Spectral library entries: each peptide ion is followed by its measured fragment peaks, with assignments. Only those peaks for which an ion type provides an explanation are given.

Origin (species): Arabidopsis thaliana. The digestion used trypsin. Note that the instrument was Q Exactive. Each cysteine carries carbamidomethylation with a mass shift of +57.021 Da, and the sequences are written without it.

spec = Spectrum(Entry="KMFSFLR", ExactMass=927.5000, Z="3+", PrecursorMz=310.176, mass=[120.08,158.09,175.12,207.11,233.17,235.11,238.62,243.12,260.14,261.16,271.18,288.20,389.20,407.21,418.25,435.27,476.24,494.24,504.29,522.31], intensity=[999,68,371,38,101,22,30,39,34,29,95,589,51,54,39,183,97,41,30,98], assignment=["F immonium","y1-NH3","y1","internal-FS-CO","internal-FL-CO","internal-FS","b4-H2O²⁺","b2-NH3","b2","internal-FL","y2-NH3","y2","b3-H2O","b3","y3-NH3","y3","b4-H2O","b4","y4-H2O","y4"])
Reliability: 0.99

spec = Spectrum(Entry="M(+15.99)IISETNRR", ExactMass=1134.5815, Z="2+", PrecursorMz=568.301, mass=[175.12,197.13,233.13,261.13,273.66,374.21,438.24,494.78,529.29,536.30,559.29,658.33,745.37,762.39,858.45,875.48], intensity=[90,49,96,27,13,19,36,15,21,999,16,22,108,40,91,28], assignment=["y1","b2-CH4SO","a2","b2","y4²⁺","b3","y7²⁺","y8²⁺","y4-NH3","parent-CH4SO²⁺","parent-H2O²⁺","y5-NH3","y6-NH3","y6","y7-NH3","y7"])
Reliability: 0.99

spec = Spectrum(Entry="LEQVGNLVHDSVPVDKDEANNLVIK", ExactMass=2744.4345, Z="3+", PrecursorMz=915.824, mass=[129.10,130.09,147.11,200.14,215.14,228.13,243.13,244.13,258.11,260.20,312.16,359.27,371.19,439.20,470.26,572.33,629.84,727.90,737.38,754.42,771.48,923.47,947.00,996.53,1015.55,1105.56,1138.61,1143.65,1188.14,1192.60,1258.67,1273.66,1274.65,1291.67,1454.80], intensity=[413,215,477,193,561,139,546,125,126,478,180,136,999,141,130,176,163,798,132,155,234,308,508,227,524,127,690,261,325,216,323,265,311,685,804], assignment=["y1-H2O","y1-NH3","y1","internal-QV-CO","a2","internal-QV","b2","internal-DK","internal-EQ","y2","internal-PVD","y3","b3","internal-VHDS","b4","y10²⁺","y11²⁺","y13²⁺","b7-NH3","b7","y7","b17²⁺","y17²⁺","y18²⁺","y9","b10","y21²⁺","y10","y22²⁺","b11","y11","b12-H2O","b12-NH3","b12","y13"])
Reliability: 0.99

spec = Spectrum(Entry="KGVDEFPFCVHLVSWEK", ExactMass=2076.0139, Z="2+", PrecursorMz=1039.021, mass=[120.08,129.10,130.09,147.11,159.09,245.08,258.15,276.16,285.19,400.22,401.17,462.24,529.26,549.27,641.29,648.34,658.33,658.81,659.31,676.33,701.36,715.35,754.37,761.42,764.88,799.39,808.40,898.48,920.45,965.97,966.46,974.97,975.47,997.54,1030.51,1157.59,1179.54,1316.61,1383.68,1401.70,1429.68,1430.68,1528.78,1548.75,1677.82], intensity=[54,331,49,171,68,62,88,87,231,432,68,167,204,654,78,587,78,276,282,666,99,225,225,269,160,93,76,229,76,155,85,65,98,99,89,79,186,153,65,999,98,101,304,217,90], assignment=["F immonium","y1-H2O","y1-NH3","y1","W immonium","internal-DE","y2-H2O","y2","b3","b4","internal-GVDE","y3","b5","y4","internal-PFCVH","y5","b6-H2O","b11²⁺","b6-NH3","b6","y11²⁺","b12²⁺","internal-PFCVHL","y6","b13²⁺","b14-H2O²⁺","b14²⁺","y7","b8","b16²⁺","y16-NH3²⁺","y16²⁺","y16²⁺ isotope","y8","parent-NH3²⁺","y9","b10","b11","y11-H2O","y11","b12","b12 isotope","b13","y12","y13"])
Reliability: 0.99

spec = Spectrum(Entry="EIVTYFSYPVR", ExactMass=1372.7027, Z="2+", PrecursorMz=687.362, mass=[120.08,136.08,173.13,175.12,183.11,197.13,201.12,215.14,225.12,237.12,243.13,265.12,324.19,342.20,354.22,371.24,425.24,443.25,534.30,621.34,768.41,931.47,1032.52,1131.59], intensity=[174,237,96,196,100,199,192,999,159,122,582,113,120,43,203,300,193,30,170,516,933,637,945,552], assignment=["F immonium","Y immonium","internal-VT-CO","y1","internal-VT-H2O","internal-PV","internal-VT","a2","b2-H2O","internal-TY-CO","b2","internal-TY","b3-H2O","b3","y3-NH3","y3","b4-H2O","b4","y4","y5","y6","y7","y8","y9"])
Reliability: 0.99